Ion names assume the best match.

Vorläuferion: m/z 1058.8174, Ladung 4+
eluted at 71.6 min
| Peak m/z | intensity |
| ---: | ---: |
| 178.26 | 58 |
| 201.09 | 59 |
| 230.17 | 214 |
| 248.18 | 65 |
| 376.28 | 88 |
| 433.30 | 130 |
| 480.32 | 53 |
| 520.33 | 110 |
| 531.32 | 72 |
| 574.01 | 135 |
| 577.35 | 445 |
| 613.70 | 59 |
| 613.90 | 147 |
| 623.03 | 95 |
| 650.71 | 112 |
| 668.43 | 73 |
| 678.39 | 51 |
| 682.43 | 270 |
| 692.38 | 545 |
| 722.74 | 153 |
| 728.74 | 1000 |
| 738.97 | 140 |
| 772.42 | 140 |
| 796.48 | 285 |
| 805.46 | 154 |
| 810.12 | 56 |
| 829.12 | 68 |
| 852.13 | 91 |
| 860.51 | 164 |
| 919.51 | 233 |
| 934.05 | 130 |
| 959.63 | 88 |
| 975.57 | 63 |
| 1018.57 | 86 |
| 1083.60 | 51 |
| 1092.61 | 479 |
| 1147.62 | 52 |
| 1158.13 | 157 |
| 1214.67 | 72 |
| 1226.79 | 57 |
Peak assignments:
201.09: internal-AE
230.17: tag ion
376.28: y1
433.30: y2
480.32: b5²⁺
520.33: y3
531.32: b11³⁺
574.01: b12³⁺
577.35: y4
613.90: b8²⁺
623.03: b13³⁺
682.43: b9²⁺
692.38: y5
728.74: b16³⁺
738.97: b10²⁺
772.42: b17³⁺
796.48: b11²⁺
805.46: y6
810.12: b18³⁺
829.12: b19³⁺
860.51: b12²⁺
919.51: y7
934.05: b13²⁺
959.63: b5
975.57: b14-H2O²⁺
1018.57: y8
1083.60: b16-H2O²⁺
1092.61: b16²⁺
1147.62: y9
1158.13: b17²⁺
1214.67: b18²⁺
1226.79: b8
Likeliest peptide: (tmt)-TIGTK(tmt)PVAHIDQFTTDMLGSAELAEEVNLN(deam)GSGK(tmt)
P(correct): 99%
Elemental formula: C176[13C]12H306N43[15N]3O61S
Calculated mass: 4231.2291 Da
Bond coverage: 20 of 33
Measured neutral mass: 4231.240 Da
Residues whose order the peaks leave open: T1-K5, P6-A8, T14-D16, S20-E25

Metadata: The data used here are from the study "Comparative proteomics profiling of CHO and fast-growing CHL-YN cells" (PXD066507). The biological source of the sample is Cricetulus griseus. Conditions of this sample: tmt channels: CHO-K1-IgG cells, CHL-YN-IgG cells, lung tissue (triplicates); fraction: 12. Peptides were generated by digestion with trypsin. Setup: Orbitrap Fusion Lumos, HCD.